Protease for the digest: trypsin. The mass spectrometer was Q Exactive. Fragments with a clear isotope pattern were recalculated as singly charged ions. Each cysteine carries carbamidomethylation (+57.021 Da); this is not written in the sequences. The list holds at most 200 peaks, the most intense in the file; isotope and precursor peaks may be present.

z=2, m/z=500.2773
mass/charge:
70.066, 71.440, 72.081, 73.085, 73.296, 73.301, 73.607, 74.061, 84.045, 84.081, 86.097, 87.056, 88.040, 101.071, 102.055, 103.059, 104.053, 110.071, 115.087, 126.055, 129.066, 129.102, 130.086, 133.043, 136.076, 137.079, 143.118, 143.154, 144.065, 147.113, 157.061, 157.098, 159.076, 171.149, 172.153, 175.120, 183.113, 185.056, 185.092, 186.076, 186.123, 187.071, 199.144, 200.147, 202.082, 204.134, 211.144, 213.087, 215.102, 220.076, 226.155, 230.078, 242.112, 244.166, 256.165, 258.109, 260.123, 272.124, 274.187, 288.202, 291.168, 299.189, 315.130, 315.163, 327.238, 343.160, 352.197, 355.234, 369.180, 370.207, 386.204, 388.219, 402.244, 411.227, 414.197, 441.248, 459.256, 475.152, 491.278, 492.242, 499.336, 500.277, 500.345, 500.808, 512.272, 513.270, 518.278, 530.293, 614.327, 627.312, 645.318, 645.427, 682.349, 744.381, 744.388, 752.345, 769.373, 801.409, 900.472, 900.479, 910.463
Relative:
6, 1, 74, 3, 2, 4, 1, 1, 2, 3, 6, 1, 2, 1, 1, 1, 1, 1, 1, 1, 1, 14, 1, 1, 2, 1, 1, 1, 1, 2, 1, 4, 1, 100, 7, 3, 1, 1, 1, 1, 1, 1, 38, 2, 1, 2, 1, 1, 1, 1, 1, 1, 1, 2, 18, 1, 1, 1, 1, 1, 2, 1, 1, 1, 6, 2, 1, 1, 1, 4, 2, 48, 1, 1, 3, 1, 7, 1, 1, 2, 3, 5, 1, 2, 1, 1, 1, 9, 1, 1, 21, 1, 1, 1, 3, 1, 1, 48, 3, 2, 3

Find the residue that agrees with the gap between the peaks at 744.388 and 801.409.
The match is glycine (G): gap 57.021, residue mass 57.021.

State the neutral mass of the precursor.
That works out to 998.540 Da: (m/z − 1.00728) × 2.

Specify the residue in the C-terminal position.
K, that is, lysine.

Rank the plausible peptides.
VVGVDAAPSGK [99%]

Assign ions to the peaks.
- 147.113: y1
- 204.134: y2
- 291.168: y3
- 388.219: y4
- 459.256: y5
- 530.293: y6
- 645.318: y7
- 744.388: y8
- 801.409: y9
- 900.479: y10
- 199.144: b2
- 256.165: b3
- 355.234: b4
- 129.102: y1-H2O
- 130.086: y1-NH3
- 186.123: y2-H2O
- 370.207: y4-H2O
- 441.248: y5-H2O
- 513.270: y6-NH3
- 627.312: y7-H2O
- 171.149: a2
- 327.238: a4
- 500.277: parent²⁺
- 157.098: int(VG)
- 159.076: int(DA-CO)
- 185.092: int(PS)
- 187.071: int(DA)
- 215.102: int(VD)
- 242.112: int(PSG)
- 258.109: int(DAA)
- 272.124: int(GVD)
- 343.160: int(GVDA)
- 70.066: imm P
- 72.081: imm V
- 84.081: imm K-NH3
- 88.040: imm D
- 73.085: imm V+i
- 172.153: a2+i
- 200.147: b2+i

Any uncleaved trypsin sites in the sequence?
Count: 0.

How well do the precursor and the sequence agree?
Referenced to the computed m/z of 500.2771, the error is +0.4 ppm.

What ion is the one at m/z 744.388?
It is y8 at m/z 744.388: the last 8 residues (VDAAPSGK), charge 1+.

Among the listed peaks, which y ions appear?
y1, y2, y3, y4, y5, y6, y7, y8, y9 and y10.